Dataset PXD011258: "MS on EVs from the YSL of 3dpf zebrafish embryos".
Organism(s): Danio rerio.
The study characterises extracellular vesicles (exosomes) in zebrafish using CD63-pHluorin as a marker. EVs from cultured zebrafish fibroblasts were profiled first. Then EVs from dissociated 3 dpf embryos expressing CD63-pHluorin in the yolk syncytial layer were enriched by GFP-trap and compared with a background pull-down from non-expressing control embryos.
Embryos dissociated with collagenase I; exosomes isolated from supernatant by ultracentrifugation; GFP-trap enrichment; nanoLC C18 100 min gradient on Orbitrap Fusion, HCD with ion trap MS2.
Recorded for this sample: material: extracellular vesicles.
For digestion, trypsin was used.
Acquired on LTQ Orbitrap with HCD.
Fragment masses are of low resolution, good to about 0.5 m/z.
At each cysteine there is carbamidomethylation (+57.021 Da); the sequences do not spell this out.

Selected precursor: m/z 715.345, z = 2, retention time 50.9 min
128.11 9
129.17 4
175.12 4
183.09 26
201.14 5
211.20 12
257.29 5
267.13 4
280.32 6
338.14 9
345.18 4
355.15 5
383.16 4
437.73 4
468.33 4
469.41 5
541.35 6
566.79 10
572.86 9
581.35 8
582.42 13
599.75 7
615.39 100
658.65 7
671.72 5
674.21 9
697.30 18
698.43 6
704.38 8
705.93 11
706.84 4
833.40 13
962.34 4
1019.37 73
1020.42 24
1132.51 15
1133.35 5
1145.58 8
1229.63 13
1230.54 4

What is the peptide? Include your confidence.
{"LSPIGEEDEDVAR": "99%"}

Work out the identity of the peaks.
y(1) 175.12 | b(2)-H2O 183.09 | b(2) 201.14 | b(3)-H2O 280.32 | y(3) 345.18 | a(4) 383.16 | b(5) 468.33 | y(10)++ 566.79 | y(11)++ 615.39 | y(6) 704.38 | y(7) 833.40 | y(8) 962.34 | y(9) 1019.37 | y(9) isotope 1020.42 | y(10) 1132.51 | y(10) isotope 1133.35 | y(11) 1229.63 | y(11) isotope 1230.54

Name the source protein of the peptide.
P-type phospholipid transporter (abca1b, E7F2Y6), residues 1905 to 1917.

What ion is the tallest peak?
That's y(11)++ at m/z 615.39, in other words the last 11 residues (PIGEEDEDVAR), charge 2+.

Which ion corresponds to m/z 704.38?
The ion y(6) gives the peak at m/z 704.38; it corresponds to the last 6 residues (DEDVAR), charge 1+.